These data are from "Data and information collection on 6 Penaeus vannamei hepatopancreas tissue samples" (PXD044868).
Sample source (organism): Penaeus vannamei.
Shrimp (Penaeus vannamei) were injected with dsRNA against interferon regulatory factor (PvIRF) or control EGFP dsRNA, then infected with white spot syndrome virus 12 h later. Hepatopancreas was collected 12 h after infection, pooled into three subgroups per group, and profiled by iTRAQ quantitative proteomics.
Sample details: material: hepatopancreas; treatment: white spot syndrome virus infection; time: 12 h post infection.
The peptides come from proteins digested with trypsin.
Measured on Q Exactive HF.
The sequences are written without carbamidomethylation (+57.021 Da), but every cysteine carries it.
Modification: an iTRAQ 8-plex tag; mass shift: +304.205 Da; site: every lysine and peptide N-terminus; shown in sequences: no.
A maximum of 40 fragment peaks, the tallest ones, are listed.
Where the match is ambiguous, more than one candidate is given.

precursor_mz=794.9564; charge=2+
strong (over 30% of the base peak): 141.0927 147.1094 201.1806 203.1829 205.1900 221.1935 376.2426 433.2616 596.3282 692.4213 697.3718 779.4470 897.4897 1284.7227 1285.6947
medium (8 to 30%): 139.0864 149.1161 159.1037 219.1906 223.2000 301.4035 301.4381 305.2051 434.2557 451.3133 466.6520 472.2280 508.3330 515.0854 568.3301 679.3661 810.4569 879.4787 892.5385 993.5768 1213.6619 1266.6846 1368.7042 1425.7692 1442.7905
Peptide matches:
  AGYTLSPSGK (prob. 99%)
Calculated monoisotopic mass: 1587.9082 Da
Backbone bonds with an ion: 8 of 9
Protein: Putative fibrillin-2-like (C7M84_002386, A0A3R7PW33)
Specificity: one end was not made by the enzyme
Residues whose order the peaks leave open: P7-S8
Explained peaks: [(376.2426, "b1"), (433.2616, "b2"), (451.3133, "y1"), (508.3330, "y2"), (568.3301, "a3"), (596.3282, "b3"), (679.3661, "b4-H2O"), (692.4213, "y4"), (697.3718, "b4"), (779.4470, "y5"), (810.4569, "b5"), (879.4787, "b6-H2O"), (892.5385, "y6"), (897.4897, "b6"), (993.5768, "y7"), (1213.6619, "y9")]